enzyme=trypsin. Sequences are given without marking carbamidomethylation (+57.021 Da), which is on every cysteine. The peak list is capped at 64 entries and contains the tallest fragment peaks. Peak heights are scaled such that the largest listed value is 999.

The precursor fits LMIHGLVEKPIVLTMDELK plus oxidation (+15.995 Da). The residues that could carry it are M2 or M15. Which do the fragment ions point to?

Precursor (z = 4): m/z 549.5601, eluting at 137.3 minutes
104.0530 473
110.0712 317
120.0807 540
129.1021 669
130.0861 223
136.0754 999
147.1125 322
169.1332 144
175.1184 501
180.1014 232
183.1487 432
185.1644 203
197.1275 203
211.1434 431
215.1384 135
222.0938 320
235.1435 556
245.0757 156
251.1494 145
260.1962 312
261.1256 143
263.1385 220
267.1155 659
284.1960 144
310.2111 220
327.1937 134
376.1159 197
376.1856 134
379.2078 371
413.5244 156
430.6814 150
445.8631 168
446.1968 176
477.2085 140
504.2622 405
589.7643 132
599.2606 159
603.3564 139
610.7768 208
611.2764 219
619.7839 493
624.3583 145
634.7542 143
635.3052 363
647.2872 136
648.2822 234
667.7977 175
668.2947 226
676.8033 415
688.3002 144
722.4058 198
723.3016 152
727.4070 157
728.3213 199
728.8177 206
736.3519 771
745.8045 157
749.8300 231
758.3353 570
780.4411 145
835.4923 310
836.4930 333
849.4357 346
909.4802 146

A modification at M2 accounts for y5 at 635.3052, y6 at 736.3519 and y7 at 849.4357, whereas one at M15 does not. The modification is located at M2, i.e. LM[Oxidation]IHGLVEKPIVLTMDELK.

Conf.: very strong
Fragment matches: M immonium = 104.0530 | H immonium = 110.0712 | y1-H2O = 129.1021 | y1-NH3 = 130.0861 | y1 = 147.1125 | b2-CH4SO = 197.1275 | y2 = 260.1962 | b2 = 261.1256 | b3-CH4SO = 310.2111 | int(MDE) = 376.1159 | y4 = 504.2622 | b11²⁺ = 624.3583 | y5 = 635.3052 | y6 = 736.3519 | b7 = 780.4411 | y7 = 849.4357 | b8 = 909.4802